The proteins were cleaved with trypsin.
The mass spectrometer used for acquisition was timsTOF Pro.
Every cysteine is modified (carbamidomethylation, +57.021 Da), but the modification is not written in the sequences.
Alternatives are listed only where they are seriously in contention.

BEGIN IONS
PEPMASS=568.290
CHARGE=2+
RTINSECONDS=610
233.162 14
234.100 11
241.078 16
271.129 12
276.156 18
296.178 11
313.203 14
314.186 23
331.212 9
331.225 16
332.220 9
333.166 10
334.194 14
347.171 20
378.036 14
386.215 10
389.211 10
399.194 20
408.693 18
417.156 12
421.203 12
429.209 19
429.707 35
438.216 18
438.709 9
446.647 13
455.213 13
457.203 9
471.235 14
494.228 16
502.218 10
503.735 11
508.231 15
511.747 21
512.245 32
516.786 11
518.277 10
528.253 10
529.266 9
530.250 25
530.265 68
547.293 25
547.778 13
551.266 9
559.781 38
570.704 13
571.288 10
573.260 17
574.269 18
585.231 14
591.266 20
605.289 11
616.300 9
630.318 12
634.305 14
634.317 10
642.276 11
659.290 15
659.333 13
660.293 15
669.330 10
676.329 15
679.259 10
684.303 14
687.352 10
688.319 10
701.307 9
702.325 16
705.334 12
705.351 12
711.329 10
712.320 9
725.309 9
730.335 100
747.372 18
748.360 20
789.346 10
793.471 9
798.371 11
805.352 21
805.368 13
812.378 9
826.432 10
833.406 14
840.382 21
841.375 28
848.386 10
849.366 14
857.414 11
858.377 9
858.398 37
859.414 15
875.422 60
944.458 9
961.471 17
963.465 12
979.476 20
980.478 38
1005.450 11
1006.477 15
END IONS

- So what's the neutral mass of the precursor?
  In daltons, 1134.565, from (m/z − 1.00728) × 2.

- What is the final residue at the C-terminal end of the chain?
  R (arginine).

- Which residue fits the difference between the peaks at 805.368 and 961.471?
  The two peaks differ by 156.103; this matches arginine (R), residue mass 156.101.

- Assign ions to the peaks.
  a2 (233.162) | y2-NH3 (314.186) | y2 (331.225) | FQA internal (347.171) | b3 (389.211) | AETD internal (417.156) | y7-H2O++ (429.209) | y7-NH3++ (429.707) | y7++ (438.216) | ETDR internal (502.218) | y8++ (511.747) | y4-NH3 (530.265) | y4 (547.293) | prec-NH3++ (559.781) | b5-H2O (571.288) | y5 (676.329) | y6-NH3 (730.335) | y6 (747.372) | b7 (805.368) | y7-H2O (857.414) | y7-NH3 (858.398) | y7 (875.422) | b8-NH3 (944.458) | b8 (961.471) | y8-NH3 (1005.450)

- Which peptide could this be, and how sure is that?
    LFQAETDRR (secure)

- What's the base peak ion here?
  m/z 730.335 represents y6-NH3, namely the last 6 residues (AETDRR), charge 1+ after loss of ammonia.

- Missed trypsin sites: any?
  Count: 1. Location: after R8.

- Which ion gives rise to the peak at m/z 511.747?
  m/z 511.747 is y8++: the last 8 residues (FQAETDRR), charge 2+.